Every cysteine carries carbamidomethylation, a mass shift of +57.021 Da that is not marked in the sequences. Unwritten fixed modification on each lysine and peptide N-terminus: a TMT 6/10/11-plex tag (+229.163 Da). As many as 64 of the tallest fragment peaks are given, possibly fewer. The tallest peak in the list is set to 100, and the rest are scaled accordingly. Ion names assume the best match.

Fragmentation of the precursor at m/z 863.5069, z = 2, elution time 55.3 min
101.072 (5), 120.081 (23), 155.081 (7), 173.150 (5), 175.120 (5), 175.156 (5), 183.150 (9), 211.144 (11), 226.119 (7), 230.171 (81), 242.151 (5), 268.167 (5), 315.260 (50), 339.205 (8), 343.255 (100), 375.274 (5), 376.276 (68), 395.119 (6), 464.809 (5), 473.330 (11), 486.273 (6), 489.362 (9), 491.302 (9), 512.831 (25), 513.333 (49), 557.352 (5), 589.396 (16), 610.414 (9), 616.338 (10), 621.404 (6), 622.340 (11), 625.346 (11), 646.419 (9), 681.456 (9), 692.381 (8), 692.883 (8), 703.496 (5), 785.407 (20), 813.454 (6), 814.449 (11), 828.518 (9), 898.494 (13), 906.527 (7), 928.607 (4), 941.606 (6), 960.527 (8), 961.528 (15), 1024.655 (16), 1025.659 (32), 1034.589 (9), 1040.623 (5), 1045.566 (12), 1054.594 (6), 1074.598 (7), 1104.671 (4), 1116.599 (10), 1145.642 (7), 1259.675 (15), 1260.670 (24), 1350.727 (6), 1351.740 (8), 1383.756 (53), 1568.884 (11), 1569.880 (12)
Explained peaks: 343.26 b1+, 230.17 tag ion, 376.28 y1+, 1383.76 y10+, 315.26 a1+, 120.08 imm(F), 785.41 y4+, 898.49 y5+, 1045.57 y6+, 622.34 y3+, 1116.60 y7+, 491.30 y2+, 610.41 b4+, 681.46 b5+, 828.52 b6+, 692.88 y10++ 13C, 1351.74 b10+ 13C, 692.38 y10++, 339.21 int(PGLA), 155.08 int(PG), 1350.73 b10+, 941.61 b7+, 486.27 int(PGLAF), 268.17 int(PGL), 242.15 int(GLA), 1104.67 b8+
Possible identities:
1. LPGLAFLYMDK	confident, 99%
PTMs: only the fixed ones
Calculated mass: 1724.9941 Da
Backbone bonds with an ion: 8 of 10
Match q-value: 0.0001
Source protein: Prolargin (Prelp, Q9EQP5)
Location: 144-154
Organism: Rattus norvegicus
Measured neutral mass: 1724.999 Da
Residues whose order the peaks leave open: P2-L4

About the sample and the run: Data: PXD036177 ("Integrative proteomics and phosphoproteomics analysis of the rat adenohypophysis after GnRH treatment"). Sampled organism(s): Rattus norvegicus. Proteins were subjected to digestion with trypsin. Instrument: Q Exactive HF (fragmentation by HCD).